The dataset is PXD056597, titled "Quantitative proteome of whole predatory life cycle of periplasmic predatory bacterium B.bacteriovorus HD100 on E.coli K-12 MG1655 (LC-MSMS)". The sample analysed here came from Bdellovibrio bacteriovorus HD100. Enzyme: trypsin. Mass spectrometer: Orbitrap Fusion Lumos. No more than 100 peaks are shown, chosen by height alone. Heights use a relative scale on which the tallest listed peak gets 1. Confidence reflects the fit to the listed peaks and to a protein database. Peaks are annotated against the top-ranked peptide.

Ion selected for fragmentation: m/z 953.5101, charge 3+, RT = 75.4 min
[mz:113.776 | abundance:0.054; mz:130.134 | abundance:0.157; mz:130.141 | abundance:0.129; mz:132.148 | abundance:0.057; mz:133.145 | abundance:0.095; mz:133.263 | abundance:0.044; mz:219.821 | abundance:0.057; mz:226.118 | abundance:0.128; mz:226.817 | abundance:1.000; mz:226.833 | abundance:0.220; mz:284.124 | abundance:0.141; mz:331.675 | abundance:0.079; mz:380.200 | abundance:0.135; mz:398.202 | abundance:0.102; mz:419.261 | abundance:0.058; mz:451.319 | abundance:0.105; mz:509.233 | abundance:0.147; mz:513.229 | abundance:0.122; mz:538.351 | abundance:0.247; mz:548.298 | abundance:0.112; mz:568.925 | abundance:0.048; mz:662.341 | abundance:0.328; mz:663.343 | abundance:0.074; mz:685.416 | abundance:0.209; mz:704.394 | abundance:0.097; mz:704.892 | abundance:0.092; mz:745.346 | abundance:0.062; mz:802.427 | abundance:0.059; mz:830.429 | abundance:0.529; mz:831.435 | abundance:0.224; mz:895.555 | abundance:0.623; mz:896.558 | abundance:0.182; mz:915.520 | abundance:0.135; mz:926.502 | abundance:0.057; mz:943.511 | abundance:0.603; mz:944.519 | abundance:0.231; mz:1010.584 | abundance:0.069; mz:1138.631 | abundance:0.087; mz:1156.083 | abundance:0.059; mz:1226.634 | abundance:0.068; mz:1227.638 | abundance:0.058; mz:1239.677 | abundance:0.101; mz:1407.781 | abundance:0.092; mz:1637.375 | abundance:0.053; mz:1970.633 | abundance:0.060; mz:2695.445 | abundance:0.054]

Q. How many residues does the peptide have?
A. Its length is 22 residues.

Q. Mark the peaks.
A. 130.134: reporter ion; 130.141: reporter ion; 132.148: reporter ion; 133.145: reporter ion; 226.118: int PQ; 284.124: int PDA; 398.202: int QPAT; 451.319: y1; 509.233: int PDAPQ; 513.229: int PATGAD; 538.351: y2; 548.298: b2; 662.341: b3; 663.343: b3 13C; 685.416: y3; 704.394: y11²⁺; 704.892: y11²⁺ 13C; 830.429: b5; 831.435: b5 13C; 895.555: y5; 896.558: y5 13C; 915.520: a6; 926.502: b6-NH3; 943.511: b6; 944.519: b6 13C; 1010.584: y6; 1138.631: y8; 1226.634: b9; 1227.638: b9 13C; 1239.677: y9; 1407.781: y11

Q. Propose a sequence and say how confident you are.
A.
* [+304.2071]-QDNPAIPDAPQPATGADPLFSK[+304.2071], 0.99

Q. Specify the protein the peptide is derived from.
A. Protease (Bd3087, Q6MIR3), residues 115 to 136.

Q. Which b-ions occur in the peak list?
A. b2, b3, b5, b6 and b9.

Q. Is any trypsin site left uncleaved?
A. Missed cleavages: none.